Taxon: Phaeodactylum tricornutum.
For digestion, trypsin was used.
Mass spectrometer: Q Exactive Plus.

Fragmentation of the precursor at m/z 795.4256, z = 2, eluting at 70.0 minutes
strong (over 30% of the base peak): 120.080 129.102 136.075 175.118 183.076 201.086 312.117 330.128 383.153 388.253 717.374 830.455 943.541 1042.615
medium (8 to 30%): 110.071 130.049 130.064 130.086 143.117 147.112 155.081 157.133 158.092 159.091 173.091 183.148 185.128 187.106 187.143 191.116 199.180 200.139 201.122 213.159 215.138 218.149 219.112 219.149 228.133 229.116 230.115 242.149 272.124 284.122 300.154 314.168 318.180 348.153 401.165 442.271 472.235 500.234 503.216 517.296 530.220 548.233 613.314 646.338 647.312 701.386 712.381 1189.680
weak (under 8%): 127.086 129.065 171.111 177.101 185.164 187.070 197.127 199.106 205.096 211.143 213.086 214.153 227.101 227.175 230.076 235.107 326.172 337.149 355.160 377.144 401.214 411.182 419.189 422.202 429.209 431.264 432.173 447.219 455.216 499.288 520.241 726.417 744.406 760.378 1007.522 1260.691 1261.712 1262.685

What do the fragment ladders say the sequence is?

For precursor m/z 795.4256 and charge 2+: neutral mass 1588.837 Da.

y ions in order from the C-terminus, measured from water plus a proton (19.018):
y1 147.112: +128.094 = K
y2 218.149: +71.037 = A
y4 388.253: +170.104 = a gap (could be A + V, or G + L/I, in either order)
y5 517.296: +129.043 = E
y6 646.338: +129.042 = E
y7 717.374: +71.036 = A
y8 830.455: +113.081 = L/I
y9 943.541: +113.086 = L/I
y10 1042.615: +99.074 = V
y11 1189.680: +147.065 = F
Step from the last y ion to MH+: 400.16 = an unassigned stretch

b ions: N-terminus first, starting mass one proton (1.007):
b2 201.086: +200.079 = a gap (could be A + E, in either order)
b3 330.128: +129.042 = E
b4 401.165: +71.037 = A
b5 548.233: +147.068 = F
b7 760.378: +212.145 = a gap (could be L/I + V, in either order)

What the steps support is <200.079>EAFVLLAEE<170.104>AK; they leave the rest open. Mass does not tell L from I, so L stands for either.

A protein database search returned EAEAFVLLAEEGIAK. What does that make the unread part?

EA weighs 200.080, for the gap of 200.079.
GI weighs 170.106, for the gap of 170.104.
Total: 1588.835 Da calculated, 1588.837 Da from the precursor.

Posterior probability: 99%
Assigned peaks: {"120.080": "imm F", "129.102": "y1-H2O", "130.086": "y1-NH3", "143.117": "int(GI-CO)", "147.112": "y1", "157.133": "int(LA-CO)", "171.111": "int(GI)", "173.091": "a2", "183.076": "b2-H2O", "185.128": "int(LA)", "185.164": "int(VL-CO)", "187.070": "int(EG)", "191.116": "int(AF-CO)", "199.180": "int(LL-CO)", "200.139": "y2-H2O", "201.086": "b2", "201.122": "y2-NH3", "213.159": "int(VL)", "218.149": "y2", "219.112": "int(AF)", "227.175": "int(LL)", "242.149": "int(GIA)", "272.124": "int(AEA)", "300.154": "int(EGI)", "312.117": "b3-H2O", "314.168": "int(LAE)", "318.180": "int(AFV)", "330.128": "b3", "348.153": "int(EAF)", "383.153": "b4-H2O", "388.253": "y4", "401.165": "b4", "419.189": "int(AEAF)", "431.264": "int(AFVL)", "447.219": "int(EAFV)", "499.288": "y5-H2O", "517.296": "y5", "520.241": "a5", "530.220": "b5-H2O", "548.233": "b5", "646.338": "y6", "717.374": "y7", "760.378": "b7", "830.455": "y8", "943.541": "y9", "1042.615": "y10", "1189.680": "y11"}